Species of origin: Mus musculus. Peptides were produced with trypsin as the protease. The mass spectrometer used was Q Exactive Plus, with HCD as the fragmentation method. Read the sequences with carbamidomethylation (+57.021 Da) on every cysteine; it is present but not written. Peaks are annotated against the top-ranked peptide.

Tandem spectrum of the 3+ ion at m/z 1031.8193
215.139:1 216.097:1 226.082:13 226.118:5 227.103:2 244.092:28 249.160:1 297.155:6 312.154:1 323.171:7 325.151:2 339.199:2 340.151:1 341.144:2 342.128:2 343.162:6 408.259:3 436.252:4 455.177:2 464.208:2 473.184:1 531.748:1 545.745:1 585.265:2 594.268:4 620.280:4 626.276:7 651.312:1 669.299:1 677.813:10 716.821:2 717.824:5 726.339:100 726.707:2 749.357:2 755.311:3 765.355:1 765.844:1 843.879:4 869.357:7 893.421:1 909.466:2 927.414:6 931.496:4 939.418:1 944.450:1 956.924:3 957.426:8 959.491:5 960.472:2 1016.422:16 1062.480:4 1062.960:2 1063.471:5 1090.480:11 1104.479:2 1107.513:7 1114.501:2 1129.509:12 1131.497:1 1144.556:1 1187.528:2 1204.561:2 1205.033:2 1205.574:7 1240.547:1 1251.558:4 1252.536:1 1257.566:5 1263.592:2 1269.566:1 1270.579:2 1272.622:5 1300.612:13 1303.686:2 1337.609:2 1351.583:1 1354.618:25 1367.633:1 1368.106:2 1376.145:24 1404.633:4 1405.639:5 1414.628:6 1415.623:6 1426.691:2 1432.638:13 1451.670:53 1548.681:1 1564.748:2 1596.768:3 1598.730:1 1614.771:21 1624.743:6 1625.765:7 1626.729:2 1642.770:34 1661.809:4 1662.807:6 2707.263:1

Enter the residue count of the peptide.
The peptide is 26 residues long.

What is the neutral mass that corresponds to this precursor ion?
Computed: 3092.436 Da. Method: (m/z − 1.00728) × 3.

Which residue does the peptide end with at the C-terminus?
Residue: arginine (R).

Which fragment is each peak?
a2	216.097
b2-H2O	226.082
int PQ	226.118
int PE	227.103
b2	244.092
int PPQ	323.171
b3-H2O	325.151
int PED	342.128
b3	343.162
int LPPQ	436.252
b8^2	464.208
int PEDSR	585.265
y9-H2O^2	620.280
y4	626.276
y10-NH3^2	669.299
y10^2	677.813
b13^2	716.821
y11-NH3^2	717.824
y11^2	726.339
y5	755.311
b14^2	765.355
y6	869.357
b8	927.414
y7	1016.422
y8	1129.509
y20^2	1205.574
y9-NH3	1240.547
b12-H2O	1251.558
b12-NH3	1252.536
y9	1257.566
b12	1269.566
b12 iso1	1270.579
y10-NH3	1337.609
y10	1354.618
y23-NH3^2	1367.633
y23^2	1376.145
a13	1404.633
a13 iso1	1405.639
b13-H2O	1414.628
b13-NH3	1415.623
b13	1432.638
y11	1451.670
y12	1564.748
a15	1614.771
b15-H2O	1624.743
b15	1642.770
y13	1661.809
y13 iso1	1662.807

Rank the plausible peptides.
ENVPEDSRPSTGYPLPPQIFNECQYR
ID confidence: very strong, 99%

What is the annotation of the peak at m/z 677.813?
What appears at m/z 677.813 is y10^2, namely the last 10 residues (PQIFNECQYR), charge 2+.

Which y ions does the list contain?
y4, y5, y6, y7, y8, y9, y10, y11, y12, y13, y20 and y23.